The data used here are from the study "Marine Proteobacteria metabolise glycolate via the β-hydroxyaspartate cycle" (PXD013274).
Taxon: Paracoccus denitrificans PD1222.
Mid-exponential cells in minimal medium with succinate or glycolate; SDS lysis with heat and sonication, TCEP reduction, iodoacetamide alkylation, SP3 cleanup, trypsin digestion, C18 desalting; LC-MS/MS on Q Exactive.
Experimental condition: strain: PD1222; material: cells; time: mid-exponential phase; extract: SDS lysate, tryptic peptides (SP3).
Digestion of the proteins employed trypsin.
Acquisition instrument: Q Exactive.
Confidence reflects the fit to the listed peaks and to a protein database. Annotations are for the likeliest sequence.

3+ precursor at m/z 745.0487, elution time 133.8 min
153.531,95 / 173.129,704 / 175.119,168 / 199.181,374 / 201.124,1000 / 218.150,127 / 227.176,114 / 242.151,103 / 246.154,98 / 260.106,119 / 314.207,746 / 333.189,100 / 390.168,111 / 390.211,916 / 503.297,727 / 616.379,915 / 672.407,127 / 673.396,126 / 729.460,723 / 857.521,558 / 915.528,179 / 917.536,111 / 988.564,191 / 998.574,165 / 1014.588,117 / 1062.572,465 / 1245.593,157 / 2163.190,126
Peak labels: y1 +R 175.119, y2 +A 246.154, y3 +S 333.189, y4 +G 390.211, y5 +L 503.297, y6 +I 616.379, y7 +I 729.460, y8 +Q 857.521, y9 +M 988.564, int LS-CO 173.129, int II-CO 199.181, int LS 201.124, int II 227.176, int QI 242.151, int MQ 260.106
Matches:
1) MKDLSANDVEAAMQIILGSAR [0.90]
Elemental formula: C93H161N27O32S2
Mass error: +0.0 ppm
Bonds covered: 9 of 20
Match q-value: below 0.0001
Protein: Large ribosomal subunit protein uL11 (rplK, A1B011)
Stretches of unproven order: M1-A12